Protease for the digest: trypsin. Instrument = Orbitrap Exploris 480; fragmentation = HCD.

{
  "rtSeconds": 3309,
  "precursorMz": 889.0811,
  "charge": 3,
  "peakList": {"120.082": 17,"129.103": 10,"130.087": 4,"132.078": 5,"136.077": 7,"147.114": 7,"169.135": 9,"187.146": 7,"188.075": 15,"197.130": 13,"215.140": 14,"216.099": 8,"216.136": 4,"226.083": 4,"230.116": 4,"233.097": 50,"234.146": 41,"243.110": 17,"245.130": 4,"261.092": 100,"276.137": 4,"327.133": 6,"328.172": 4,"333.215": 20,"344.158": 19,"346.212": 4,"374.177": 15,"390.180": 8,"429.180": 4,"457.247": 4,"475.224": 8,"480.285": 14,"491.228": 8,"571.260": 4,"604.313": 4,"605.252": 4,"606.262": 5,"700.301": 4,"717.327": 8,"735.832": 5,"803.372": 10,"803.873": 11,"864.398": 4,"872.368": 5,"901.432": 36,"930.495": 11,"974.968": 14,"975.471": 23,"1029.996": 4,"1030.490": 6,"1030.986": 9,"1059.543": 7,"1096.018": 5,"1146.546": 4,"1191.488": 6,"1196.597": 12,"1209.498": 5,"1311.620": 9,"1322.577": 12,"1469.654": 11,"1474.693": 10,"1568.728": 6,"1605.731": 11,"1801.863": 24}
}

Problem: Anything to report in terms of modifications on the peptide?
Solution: None to report.

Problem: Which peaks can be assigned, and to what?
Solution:
120.082  immonium F
129.103  y1-H2O
130.087  y1-NH3
136.077  immonium Y
147.114  y1
169.135  int(PV-CO)
187.146  int(IT-CO)
197.130  int(PV)
215.140  int(IT)
216.099  int(TN)
216.136  y2-H2O
233.097  a2
234.146  y2
243.110  int(NQ)
245.130  int(FP)
261.092  b2
276.137  int(QF)
328.172  int(PVM)
333.215  y3
344.158  int(TNQ)
374.177  b3
390.180  int(NQF)
475.224  b4
480.285  y4
491.228  int(TNQF)
571.260  b5-H2O
606.262  int(PVMYD)
700.301  b6-NH3
717.327  b6
803.372  y13^2+
803.873  y13^2+ isotope
864.398  b7
901.432  y15^2+
930.495  y8
974.968  y16^2+
975.471  y16^2+ isotope
1029.996  y17-H2O^2+
1030.490  y17-NH3^2+
1030.986  y17-NH3^2+ isotope
1059.543  y9
1096.018  y18^2+
1146.546  y19^2+
1196.597  y10
1311.620  y11
1469.654  b12
1474.693  y12
1605.731  y13
1801.863  y15

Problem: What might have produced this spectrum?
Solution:
- MEITNQFPVMYDHESSYIFVSK	99%

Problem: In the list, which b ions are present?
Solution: b2, b3, b4, b6, b7 and b12.

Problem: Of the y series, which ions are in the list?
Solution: y1, y2, y3, y4, y8, y9, y10, y11, y12, y13, y15, y16, y18 and y19.

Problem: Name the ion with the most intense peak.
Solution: m/z 261.092 is identified as b2, representing the first 2 residues (ME), charge 1+.